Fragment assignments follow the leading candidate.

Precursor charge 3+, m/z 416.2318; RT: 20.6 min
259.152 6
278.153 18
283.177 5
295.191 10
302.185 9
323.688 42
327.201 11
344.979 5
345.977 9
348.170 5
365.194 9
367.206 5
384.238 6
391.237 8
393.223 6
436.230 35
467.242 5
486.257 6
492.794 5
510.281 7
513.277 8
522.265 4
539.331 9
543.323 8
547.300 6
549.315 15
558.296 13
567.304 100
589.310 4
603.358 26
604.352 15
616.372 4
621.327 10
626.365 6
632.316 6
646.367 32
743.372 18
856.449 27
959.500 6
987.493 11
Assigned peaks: 278.153 -> y2 | 391.237 -> y3 | 621.327 -> y5 | 510.281 -> y8^2+ | 567.304 -> y9^2+ | 384.238 -> b3 | 626.365 -> b5 | 856.449 -> b7 | 558.296 -> y9-H2O^2+ | 367.206 -> b3-NH3 | 513.277 -> internal-NRLE
Leading candidate: INRLETELMK
ID confidence: 0.99
Other contenders: none found
Calculated monoisotopic mass: 1245.6751 Da | Precursor error: -1.2 ppm | Explained intensity: 39% | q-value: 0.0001 | From protein: Peptidase, M16 (Pitrilysin) family (MXAN_1623, Q1DBU8) | Location: 432-441 | Observed mass: 1245.674 Da | Order not shown by the fragments: L4-E5, T6-E7, M9-K10

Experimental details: Sample source (organism): Myxococcus xanthus. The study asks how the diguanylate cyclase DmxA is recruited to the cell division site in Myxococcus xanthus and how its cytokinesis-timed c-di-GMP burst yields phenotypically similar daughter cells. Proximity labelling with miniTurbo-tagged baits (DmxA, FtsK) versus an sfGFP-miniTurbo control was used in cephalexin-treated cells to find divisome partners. Sample details: material: cells; treatment: biotin 100 µM and cephalexin 35 µg/ml; time: 4 h; medium: 1% CTT liquid medium; extract: streptavidin enrichment of biotinylated proteins, on-bead tryptic digest. The sample was digested using trypsin. The peptide ions were fragmented by HCD; the mass spectrometer was Orbitrap Exploris 480.